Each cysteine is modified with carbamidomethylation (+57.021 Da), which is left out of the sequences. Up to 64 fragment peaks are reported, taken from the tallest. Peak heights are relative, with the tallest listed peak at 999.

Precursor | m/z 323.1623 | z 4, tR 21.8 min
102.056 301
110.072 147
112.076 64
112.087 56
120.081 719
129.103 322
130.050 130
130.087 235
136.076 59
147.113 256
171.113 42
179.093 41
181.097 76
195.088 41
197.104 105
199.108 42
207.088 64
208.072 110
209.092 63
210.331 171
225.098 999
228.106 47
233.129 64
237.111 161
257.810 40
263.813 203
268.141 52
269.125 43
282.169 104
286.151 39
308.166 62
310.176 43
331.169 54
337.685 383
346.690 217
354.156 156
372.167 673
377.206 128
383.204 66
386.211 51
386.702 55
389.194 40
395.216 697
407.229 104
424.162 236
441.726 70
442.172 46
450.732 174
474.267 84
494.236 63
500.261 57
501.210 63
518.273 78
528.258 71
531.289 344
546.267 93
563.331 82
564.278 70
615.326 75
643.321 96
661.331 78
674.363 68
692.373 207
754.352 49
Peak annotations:
147.11 y1 +K
310.18 y2 +Y
407.23 y3 +P
563.33 y4 +R
282.17 y4++
692.37 y5 +E
346.69 y5++
395.22 y6++ +P
263.81 y6+++
225.10 b2 +SH
372.17 b3 +F
501.21 b4 +E
129.10 y1-H2O
130.09 y1-NH3
674.36 y5-H2O
337.69 y5-H2O++
386.21 y6-H2O++
386.70 y6-NH3++
450.73 y7-H2O++
207.09 b2-H2O
354.16 b3-H2O
197.10 a2
268.14 ER-H2O internal
286.15 ER internal
383.20 PER internal
546.27 ERPY internal
643.32 PERPY internal
102.06 E immonium
110.07 H immonium
112.09 R-NH3 immonium
120.08 F immonium
136.08 Y immonium
Putative peptide: SHFEPERPYK
Certainty: 0.99
Modified residues: none | Share of listed intensity explained: 72% | Bond coverage: 8 of 9 | Stretches of unproven order: S1-H2

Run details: Sample: Homo sapiens. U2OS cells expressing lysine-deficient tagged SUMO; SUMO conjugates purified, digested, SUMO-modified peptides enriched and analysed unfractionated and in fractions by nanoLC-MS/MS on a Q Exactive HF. Experimental condition: strain: U2OS; material: cells; method: Q Exactive HF; fraction: F1. Proteins were proteolysed with trypsin. Fragmentation mode: HCD.